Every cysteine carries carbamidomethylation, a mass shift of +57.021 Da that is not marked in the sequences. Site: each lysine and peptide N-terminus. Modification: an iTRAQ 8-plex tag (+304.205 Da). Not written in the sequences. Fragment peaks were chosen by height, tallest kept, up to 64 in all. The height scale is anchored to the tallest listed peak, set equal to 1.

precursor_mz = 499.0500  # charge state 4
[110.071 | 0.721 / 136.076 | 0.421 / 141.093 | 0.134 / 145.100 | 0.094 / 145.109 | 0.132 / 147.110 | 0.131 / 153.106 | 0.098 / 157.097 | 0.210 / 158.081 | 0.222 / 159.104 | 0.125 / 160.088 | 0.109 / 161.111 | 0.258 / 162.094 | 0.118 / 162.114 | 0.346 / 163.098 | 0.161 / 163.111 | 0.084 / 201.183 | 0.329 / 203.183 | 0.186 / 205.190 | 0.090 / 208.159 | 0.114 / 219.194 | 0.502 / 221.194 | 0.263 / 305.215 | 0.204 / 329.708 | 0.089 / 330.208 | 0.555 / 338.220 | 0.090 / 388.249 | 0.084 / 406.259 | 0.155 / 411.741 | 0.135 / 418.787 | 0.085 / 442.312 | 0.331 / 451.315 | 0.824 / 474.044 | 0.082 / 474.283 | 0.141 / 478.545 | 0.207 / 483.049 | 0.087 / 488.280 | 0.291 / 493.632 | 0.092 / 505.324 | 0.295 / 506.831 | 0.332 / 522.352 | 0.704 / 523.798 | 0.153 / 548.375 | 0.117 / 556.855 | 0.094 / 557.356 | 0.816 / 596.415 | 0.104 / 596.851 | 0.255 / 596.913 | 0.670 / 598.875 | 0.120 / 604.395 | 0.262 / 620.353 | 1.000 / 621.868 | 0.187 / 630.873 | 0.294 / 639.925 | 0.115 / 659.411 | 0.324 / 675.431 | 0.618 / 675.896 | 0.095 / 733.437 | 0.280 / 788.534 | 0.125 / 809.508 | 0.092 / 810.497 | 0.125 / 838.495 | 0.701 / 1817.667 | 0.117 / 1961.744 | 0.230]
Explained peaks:
620.353,b3
451.315,y1
557.356,y4²⁺
506.831,y3²⁺
442.312,y2²⁺
505.324,b2
630.873,y5²⁺
733.437,b4
305.215,intact tag
621.868,y5-H2O²⁺
406.259,b1
598.875,y5-CH4SO²⁺
338.220,y3³⁺
483.049,prec-CH4SO⁴⁺
Rank 1: TVDLM(ox)TEKK (confidence 99%)
Mods: oxidation on M5; Molecular formula: C66[13C]21H153N20[15N]3O26S; Monoisotopic mass: 1992.1693 Da; Precursor error: +0.8 ppm; Bonds covered: 8 of 8; Observed mass: 1992.171 Da; Order not fixed by the main ion series: none

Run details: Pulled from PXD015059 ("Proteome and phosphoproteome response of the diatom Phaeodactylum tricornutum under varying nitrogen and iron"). Organism(s): Phaeodactylum tricornutum. MS used: LTQ Orbitrap Velos.